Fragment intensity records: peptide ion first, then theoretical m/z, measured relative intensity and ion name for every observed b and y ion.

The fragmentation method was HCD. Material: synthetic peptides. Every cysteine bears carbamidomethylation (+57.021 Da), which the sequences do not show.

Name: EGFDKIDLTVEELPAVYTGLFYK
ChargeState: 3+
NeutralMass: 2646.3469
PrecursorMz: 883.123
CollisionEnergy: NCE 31
peaks:
  - [147.113, 54, "y_1"]
  - [187.071, 22, "b_2"]
  - [310.176, 101, "y_2"]
  - [334.140, 14, "b_3"]
  - [449.167, 29, "b_4"]
  - [457.245, 101, "y_3"]
  - [459.732, 8, "b_8²⁺"]
  - [510.256, 56, "b_9²⁺"]
  - [559.790, 29, "b_10²⁺"]
  - [570.329, 46, "y_4"]
  - [577.262, 49, "b_5"]
  - [579.813, 268, "y_10²⁺"]
  - [624.311, 77, "b_11²⁺"]
  - [627.350, 164, "y_5"]
  - [636.355, 34, "y_11²⁺"]
  - [688.833, 43, "b_12²⁺"]
  - [690.346, 106, "b_6"]
  - [728.398, 176, "y_6"]
  - [745.375, 25, "b_13²⁺"]
  - [805.373, 65, "b_7"]
  - [865.456, 13, "y_15²⁺"]
  - [891.461, 312, "y_7"]
  - [918.457, 119, "b_8"]
  - [990.529, 203, "y_8"]
  - [1019.504, 206, "b_9"]
  - [1061.567, 164, "y_9"]
  - [1118.573, 104, "b_10"]
  - [1158.619, 999, "y_10"]
  - [1247.615, 63, "b_11"]
  - [1271.703, 43, "y_11"]
  - [1376.658, 116, "b_12"]
  - [1400.746, 34, "y_12"]
  - [1489.742, 46, "b_13"]
  - [1529.789, 15, "y_13"]

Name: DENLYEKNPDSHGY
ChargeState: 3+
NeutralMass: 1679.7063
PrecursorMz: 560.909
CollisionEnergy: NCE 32
peaks:
  - [182.081, 131, "y_1"]
  - [239.103, 153, "y_2"]
  - [245.077, 857, "b_2"]
  - [338.140, 555, "y_6²⁺"]
  - [359.120, 563, "b_3"]
  - [376.162, 246, "y_3"]
  - [395.162, 14, "y_7²⁺"]
  - [459.209, 218, "y_8²⁺"]
  - [463.194, 392, "y_4"]
  - [472.204, 187, "b_4"]
  - [523.731, 165, "y_9²⁺"]
  - [578.221, 194, "y_5"]
  - [605.262, 495, "y_10²⁺"]
  - [635.267, 35, "b_5"]
  - [653.283, 38, "b_11²⁺"]
  - [661.804, 159, "y_11²⁺"]
  - [675.273, 999, "y_6"]
  - [718.826, 189, "y_12²⁺"]
  - [764.310, 21, "b_6"]
  - [789.316, 343, "y_7"]
  - [917.411, 154, "y_8"]
  - [1006.448, 37, "b_8"]
  - [1046.454, 104, "y_9"]
  - [1209.517, 67, "y_10"]

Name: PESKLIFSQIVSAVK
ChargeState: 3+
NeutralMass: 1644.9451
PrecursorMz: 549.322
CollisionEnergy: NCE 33
peaks:
  - [147.113, 488, "y_1"]
  - [159.113, 20, "y_3²⁺"]
  - [227.103, 301, "b_2"]
  - [246.181, 217, "y_2"]
  - [278.160, 65, "b_5²⁺"]
  - [308.705, 41, "y_6²⁺"]
  - [314.135, 53, "b_3"]
  - [317.218, 125, "y_3"]
  - [334.703, 134, "b_6²⁺"]
  - [404.250, 560, "y_4"]
  - [408.237, 124, "b_7²⁺"]
  - [442.230, 236, "b_4"]
  - [451.753, 87, "b_8²⁺"]
  - [503.319, 999, "y_5"]
  - [515.782, 242, "b_9²⁺"]
  - [555.314, 368, "b_5"]
  - [572.324, 160, "b_10²⁺"]
  - [616.403, 889, "y_6"]
  - [665.374, 35, "b_12²⁺"]
  - [668.398, 317, "b_6"]
  - [710.432, 168, "y_13²⁺"]
  - [744.461, 332, "y_7"]
  - [774.953, 187, "y_14²⁺"]
  - [815.466, 191, "b_7"]
  - [831.493, 805, "y_8"]
  - [902.498, 119, "b_8"]
  - [978.562, 491, "y_9"]
  - [1030.557, 144, "b_9"]
  - [1091.646, 141, "y_10"]
  - [1204.730, 58, "y_11"]

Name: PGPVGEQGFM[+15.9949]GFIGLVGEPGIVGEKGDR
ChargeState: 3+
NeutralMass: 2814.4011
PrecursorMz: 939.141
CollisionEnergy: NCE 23
peaks:
  - [155.081, 32, "b_2"]
  - [175.119, 89, "y_1"]
  - [252.134, 14, "b_3"]
  - [331.167, 21, "y_6²⁺"]
  - [347.167, 64, "y_3"]
  - [351.203, 220, "b_4"]
  - [380.701, 24, "y_7²⁺"]
  - [408.224, 52, "b_5"]
  - [437.243, 21, "y_8²⁺"]
  - [475.262, 74, "y_4"]
  - [514.280, 999, "y_10²⁺"]
  - [537.267, 120, "b_6"]
  - [578.801, 75, "y_11²⁺"]
  - [604.305, 16, "y_5"]
  - [607.312, 258, "y_12²⁺"]
  - [656.846, 191, "y_13²⁺"]
  - [661.326, 141, "y_6"]
  - [665.325, 97, "b_7"]
  - [713.388, 46, "y_14²⁺"]
  - [722.347, 23, "b_8"]
  - [741.899, 125, "y_15²⁺"]
  - [760.395, 144, "y_7"]
  - [798.441, 59, "y_16²⁺"]
  - [869.415, 70, "b_9"]
  - [873.479, 19, "y_8"]
  - [900.486, 31, "y_18²⁺"]
  - [930.500, 97, "y_9"]
  - [1016.451, 66, "b_10"]
  - [1027.553, 742, "y_10"]
  - [1047.538, 24, "y_20²⁺"]
  - [1073.472, 64, "b_11"]
  - [1076.049, 70, "y_21²⁺"]
  - [1140.078, 46, "y_22²⁺"]
  - [1156.596, 72, "y_11"]
  - [1204.599, 25, "y_23²⁺"]
  - [1213.617, 460, "y_12"]
  - [1220.541, 132, "b_12"]
  - [1233.110, 90, "y_24²⁺"]
  - [1312.686, 118, "y_13"]
  - [1333.625, 140, "b_13"]
  - [1390.646, 159, "b_14"]
  - [1482.791, 84, "y_15"]
  - [1503.730, 84, "b_15"]
  - [1602.798, 55, "b_16"]
  - [1788.863, 84, "b_18"]

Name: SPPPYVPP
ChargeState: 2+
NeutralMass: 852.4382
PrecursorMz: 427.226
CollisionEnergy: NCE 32
peaks:
  - [116.071, 154, "y_1"]
  - [185.092, 82, "b_2"]
  - [213.123, 999, "y_2"]
  - [282.145, 37, "b_3"]
  - [379.198, 7, "b_4"]
  - [475.255, 9, "y_4"]
  - [542.261, 59, "b_5"]
  - [641.329, 155, "b_6"]
  - [669.361, 10, "y_6"]

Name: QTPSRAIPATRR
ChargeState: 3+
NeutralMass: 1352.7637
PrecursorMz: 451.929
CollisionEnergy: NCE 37
peaks:
  - [175.119, 999, "y_1"]
  - [230.114, 59, "b_2"]
  - [300.682, 436, "y_5²⁺"]
  - [392.743, 69, "y_7²⁺"]
  - [426.240, 142, "b_8²⁺"]
  - [432.268, 52, "y_3"]
  - [503.305, 103, "y_4"]
  - [514.310, 117, "y_9²⁺"]
  - [562.836, 635, "y_10²⁺"]
  - [570.299, 67, "b_5"]
  - [600.358, 377, "y_5"]
  - [613.360, 113, "y_11²⁺"]
  - [641.337, 48, "b_6"]
  - [754.421, 40, "b_7"]

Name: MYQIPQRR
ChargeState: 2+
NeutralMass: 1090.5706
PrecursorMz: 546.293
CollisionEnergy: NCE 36
peaks:
  - [175.119, 971, "y_1"]
  - [278.669, 354, "y_4²⁺"]
  - [295.111, 473, "b_2"]
  - [331.220, 20, "y_2"]
  - [335.211, 161, "y_5²⁺"]
  - [399.241, 231, "y_6²⁺"]
  - [423.170, 999, "b_3"]
  - [459.279, 22, "y_3"]
  - [480.772, 394, "y_7²⁺"]
  - [536.254, 63, "b_4"]
  - [556.331, 921, "y_4"]
  - [669.415, 178, "y_5"]
  - [797.474, 181, "y_6"]
  - [917.466, 112, "b_7"]
  - [960.537, 67, "y_7"]

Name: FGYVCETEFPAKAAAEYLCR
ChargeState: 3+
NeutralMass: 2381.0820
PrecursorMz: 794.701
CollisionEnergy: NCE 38
peaks:
  - [175.119, 233, "y_1"]
  - [205.097, 310, "b_2"]
  - [335.150, 89, "y_2"]
  - [368.160, 489, "b_3"]
  - [448.234, 71, "y_3"]
  - [467.229, 29, "b_4"]
  - [477.229, 22, "y_8²⁺"]
  - [541.277, 108, "y_9²⁺"]
  - [576.795, 34, "y_10²⁺"]
  - [611.297, 272, "y_4"]
  - [625.322, 214, "y_11²⁺"]
  - [698.856, 92, "y_12²⁺"]
  - [740.340, 144, "y_5"]
  - [811.377, 234, "y_6"]
  - [813.901, 25, "y_14²⁺"]
  - [878.422, 30, "y_15²⁺"]
  - [882.414, 428, "y_7"]
  - [953.451, 572, "y_8"]
  - [958.438, 66, "y_16²⁺"]
  - [1007.972, 18, "y_17²⁺"]
  - [1081.546, 190, "y_9"]
  - [1152.583, 136, "y_10"]
  - [1249.636, 999, "y_11"]
  - [1396.704, 195, "y_12"]
  - [1525.747, 58, "y_13"]
  - [1626.794, 44, "y_14"]

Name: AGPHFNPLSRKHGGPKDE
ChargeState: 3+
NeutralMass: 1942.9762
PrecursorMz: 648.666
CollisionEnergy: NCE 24
peaks:
  - [129.066, 69, "b_2"]
  - [148.060, 113, "y_1"]
  - [226.119, 37, "b_3"]
  - [263.087, 123, "y_2"]
  - [363.178, 277, "b_4"]
  - [370.172, 106, "y_7²⁺"]
  - [391.182, 50, "y_3"]
  - [488.235, 88, "y_4"]
  - [510.246, 158, "b_5"]
  - [539.283, 101, "b_10²⁺"]
  - [545.257, 50, "y_5"]
  - [602.278, 277, "y_6"]
  - [603.331, 608, "b_11²⁺"]
  - [624.289, 176, "b_6"]
  - [660.855, 417, "y_12²⁺"]
  - [671.860, 156, "b_12²⁺"]
  - [700.371, 107, "b_13²⁺"]
  - [717.876, 599, "y_13²⁺"]
  - [728.881, 166, "b_14²⁺"]
  - [739.337, 230, "y_7"]
  - [791.410, 999, "y_14²⁺"]
  - [841.455, 207, "b_16²⁺"]
  - [859.940, 398, "y_15²⁺"]
  - [898.969, 54, "b_17²⁺"]
  - [1320.702, 45, "y_12"]

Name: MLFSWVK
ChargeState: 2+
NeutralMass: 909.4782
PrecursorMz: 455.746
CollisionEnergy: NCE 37
peaks:
  - [147.113, 578, "y_1"]
  - [245.132, 311, "b_2"]
  - [246.181, 979, "y_2"]
  - [392.200, 17, "b_3"]
  - [432.261, 496, "y_3"]
  - [519.293, 744, "y_4"]
  - [666.361, 999, "y_5"]
  - [779.445, 312, "y_6"]

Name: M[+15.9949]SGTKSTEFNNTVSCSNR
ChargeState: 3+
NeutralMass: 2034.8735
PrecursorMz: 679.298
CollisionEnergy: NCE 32
peaks:
  - [175.119, 50, "y_1"]
  - [235.075, 64, "b_2"]
  - [376.194, 84, "y_3"]
  - [393.144, 49, "b_4"]
  - [536.225, 159, "y_4"]
  - [607.261, 69, "b_11²⁺"]
  - [623.257, 999, "y_5"]
  - [657.785, 82, "b_12²⁺"]
  - [722.325, 502, "y_6"]
  - [823.373, 144, "y_7"]
  - [838.361, 123, "b_8"]
  - [937.416, 102, "y_8"]
  - [1099.472, 71, "b_10"]

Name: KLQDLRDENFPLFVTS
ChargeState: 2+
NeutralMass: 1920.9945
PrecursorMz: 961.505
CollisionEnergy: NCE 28
peaks:
  - [207.098, 108, "y_2"]
  - [242.186, 16, "b_2"]
  - [306.166, 25, "y_3"]
  - [370.245, 14, "b_3"]
  - [453.234, 29, "y_4"]
  - [485.272, 75, "b_4"]
  - [556.788, 24, "b_9²⁺"]
  - [598.356, 13, "b_5"]
  - [630.323, 202, "b_10²⁺"]
  - [663.371, 165, "y_6"]
  - [678.849, 245, "b_11²⁺"]
  - [735.391, 745, "b_12²⁺"]
  - [754.457, 19, "b_6"]
  - [808.925, 999, "b_13²⁺"]
  - [810.440, 37, "y_7"]
  - [858.459, 768, "b_14²⁺"]
  - [869.484, 46, "b_7"]
  - [908.983, 218, "b_15²⁺"]
  - [998.527, 29, "b_8"]
  - [1112.569, 69, "b_9"]
  - [1259.638, 205, "b_10"]
  - [1324.653, 12, "y_11"]
  - [1437.737, 19, "y_12"]
  - [1469.775, 42, "b_12"]
  - [1616.843, 9, "b_13"]

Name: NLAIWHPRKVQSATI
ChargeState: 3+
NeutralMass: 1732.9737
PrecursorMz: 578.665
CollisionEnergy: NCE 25
peaks:
  - [132.102, 70, "y_1"]
  - [228.134, 213, "b_2"]
  - [233.150, 48, "y_2"]
  - [299.171, 86, "b_3"]
  - [412.255, 25, "b_4"]
  - [500.301, 22, "y_9²⁺"]
  - [568.830, 32, "y_10²⁺"]
  - [661.870, 195, "y_11²⁺"]
  - [718.412, 266, "y_12²⁺"]
  - [751.423, 60, "b_13²⁺"]
  - [753.931, 999, "y_13²⁺"]
  - [801.947, 66, "b_14²⁺"]
  - [810.473, 34, "y_14²⁺"]
  - [999.595, 31, "y_9"]

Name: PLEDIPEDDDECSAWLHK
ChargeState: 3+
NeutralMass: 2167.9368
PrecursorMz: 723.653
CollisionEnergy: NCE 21
peaks:
  - [147.113, 176, "y_1"]
  - [211.144, 341, "b_2"]
  - [284.172, 92, "y_2"]
  - [340.187, 167, "b_3"]
  - [371.206, 12, "y_6²⁺"]
  - [397.256, 66, "y_3"]
  - [451.221, 65, "y_7²⁺"]
  - [455.214, 246, "b_4"]
  - [515.742, 65, "y_8²⁺"]
  - [568.298, 531, "b_5"]
  - [573.256, 72, "y_9²⁺"]
  - [583.335, 68, "y_4"]
  - [630.769, 61, "y_10²⁺"]
  - [654.372, 46, "y_5"]
  - [665.350, 21, "b_6"]
  - [688.283, 53, "y_11²⁺"]
  - [741.404, 94, "y_6"]
  - [752.804, 18, "y_12²⁺"]
  - [794.393, 21, "b_7"]
  - [801.330, 999, "y_13²⁺"]
  - [857.872, 121, "y_14²⁺"]
  - [901.435, 65, "y_7"]
  - [909.420, 30, "b_8"]
  - [915.386, 157, "y_15²⁺"]
  - [979.907, 360, "y_16²⁺"]
  - [1011.923, 84, "b_17²⁺"]
  - [1030.477, 17, "y_8"]
  - [1036.449, 102, "y_17²⁺"]
  - [1139.474, 35, "b_10"]
  - [1145.504, 18, "y_9"]
  - [1268.516, 28, "b_11"]
  - [1586.616, 14, "b_14"]
  - [1601.654, 17, "y_13"]